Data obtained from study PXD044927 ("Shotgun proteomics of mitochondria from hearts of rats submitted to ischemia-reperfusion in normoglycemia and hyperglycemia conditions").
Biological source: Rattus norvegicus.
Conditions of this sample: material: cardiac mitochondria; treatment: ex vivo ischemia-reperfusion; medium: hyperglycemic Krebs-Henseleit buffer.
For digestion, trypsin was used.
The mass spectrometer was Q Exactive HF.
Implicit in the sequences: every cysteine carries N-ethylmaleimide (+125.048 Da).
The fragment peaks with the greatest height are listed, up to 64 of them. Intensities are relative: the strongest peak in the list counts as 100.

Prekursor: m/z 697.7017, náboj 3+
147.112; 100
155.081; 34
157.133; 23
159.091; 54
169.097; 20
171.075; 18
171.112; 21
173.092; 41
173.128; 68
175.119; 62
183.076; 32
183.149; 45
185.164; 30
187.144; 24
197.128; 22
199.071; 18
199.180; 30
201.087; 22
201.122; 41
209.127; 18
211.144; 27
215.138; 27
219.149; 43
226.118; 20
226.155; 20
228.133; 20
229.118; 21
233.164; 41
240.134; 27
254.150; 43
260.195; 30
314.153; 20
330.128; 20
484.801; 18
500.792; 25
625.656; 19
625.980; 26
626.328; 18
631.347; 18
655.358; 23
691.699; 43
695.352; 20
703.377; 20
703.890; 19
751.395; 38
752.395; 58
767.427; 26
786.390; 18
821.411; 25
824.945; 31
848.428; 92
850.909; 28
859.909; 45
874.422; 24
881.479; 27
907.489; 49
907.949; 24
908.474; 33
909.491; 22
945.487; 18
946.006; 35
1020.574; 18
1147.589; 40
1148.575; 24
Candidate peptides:
- EAELDKYLENRVEEIIK: 99%
Chemical formula: C92H151N23O32
Calculated monoisotopic mass: 2090.0895 Da
Mass error: -3.0 ppm
Explained intensity: 29%
Bonds covered: 9 of 16
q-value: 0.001
Source protein: Protein phosphatase 1A (Ppm1a, P20650)
Location: 305-321
Protein's organism: Rattus norvegicus
Neutral mass: 2090.083 Da
Annotation: y1 (147.112), a2 (173.092), b2-H2O (183.076), y3 2+ (187.144), b2 (201.087), y2 (260.195), b3 (330.128), y8 2+ (500.792), p-H2O 3+ (691.699), y11 2+ (703.377), y12 2+ (767.427), b13-H2O 2+ (786.390), y13 2+ (824.945), b14-H2O 2+ (850.909), b14 2+ (859.909), y14 2+ (881.479), b15-NH3 2+ (907.949), y15 2+ (946.006)